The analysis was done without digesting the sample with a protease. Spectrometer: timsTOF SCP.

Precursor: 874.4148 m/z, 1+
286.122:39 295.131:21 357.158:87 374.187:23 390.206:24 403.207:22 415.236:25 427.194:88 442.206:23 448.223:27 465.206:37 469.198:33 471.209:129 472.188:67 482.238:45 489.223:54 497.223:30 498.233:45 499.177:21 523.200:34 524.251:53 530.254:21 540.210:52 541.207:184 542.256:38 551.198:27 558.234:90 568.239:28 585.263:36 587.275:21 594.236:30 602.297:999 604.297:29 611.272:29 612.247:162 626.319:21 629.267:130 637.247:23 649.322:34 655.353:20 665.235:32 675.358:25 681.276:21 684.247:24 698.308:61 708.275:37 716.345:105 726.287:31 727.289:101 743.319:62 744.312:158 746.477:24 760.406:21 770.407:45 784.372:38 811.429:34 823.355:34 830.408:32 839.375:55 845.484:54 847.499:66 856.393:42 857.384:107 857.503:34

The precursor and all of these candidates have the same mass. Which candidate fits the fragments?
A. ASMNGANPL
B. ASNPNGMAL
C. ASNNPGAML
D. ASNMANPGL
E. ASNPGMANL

Answer E: ASNPGMANL.

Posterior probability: 99%
Annotation:
448.223	y4
602.297	y6
716.345	y7
427.194	b5
558.234	b6
629.267	b7
743.319	b8
541.207	b6-NH3
612.247	b7-NH3
726.287	b8-NH3
856.393	p-H2O
857.384	p-NH3
286.122	int(PGM)
357.158	int(PGMA)
471.209	int(PGMAN)